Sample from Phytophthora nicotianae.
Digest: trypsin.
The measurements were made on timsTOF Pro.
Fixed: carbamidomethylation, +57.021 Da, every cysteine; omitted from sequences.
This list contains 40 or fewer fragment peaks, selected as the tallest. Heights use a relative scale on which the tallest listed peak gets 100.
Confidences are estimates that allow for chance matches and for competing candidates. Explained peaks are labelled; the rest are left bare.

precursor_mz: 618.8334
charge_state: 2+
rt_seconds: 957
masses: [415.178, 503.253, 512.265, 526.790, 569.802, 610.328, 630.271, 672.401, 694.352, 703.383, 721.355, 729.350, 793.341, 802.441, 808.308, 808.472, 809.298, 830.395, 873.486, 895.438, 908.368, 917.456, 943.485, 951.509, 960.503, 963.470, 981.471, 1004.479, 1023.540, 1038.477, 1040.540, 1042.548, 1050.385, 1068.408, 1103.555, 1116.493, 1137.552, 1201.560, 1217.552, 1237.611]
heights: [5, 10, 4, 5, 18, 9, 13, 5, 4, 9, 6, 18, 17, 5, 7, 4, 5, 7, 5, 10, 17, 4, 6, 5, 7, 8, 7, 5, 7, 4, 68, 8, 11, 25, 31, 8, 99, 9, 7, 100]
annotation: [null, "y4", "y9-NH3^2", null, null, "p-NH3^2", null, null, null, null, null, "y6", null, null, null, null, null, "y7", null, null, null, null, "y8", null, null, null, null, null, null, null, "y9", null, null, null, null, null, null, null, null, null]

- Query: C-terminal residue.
  Arginine, written R.

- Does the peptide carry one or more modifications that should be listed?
  The answer is no.

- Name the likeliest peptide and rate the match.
  VPPLTPEQAER
Estimated probability: 99%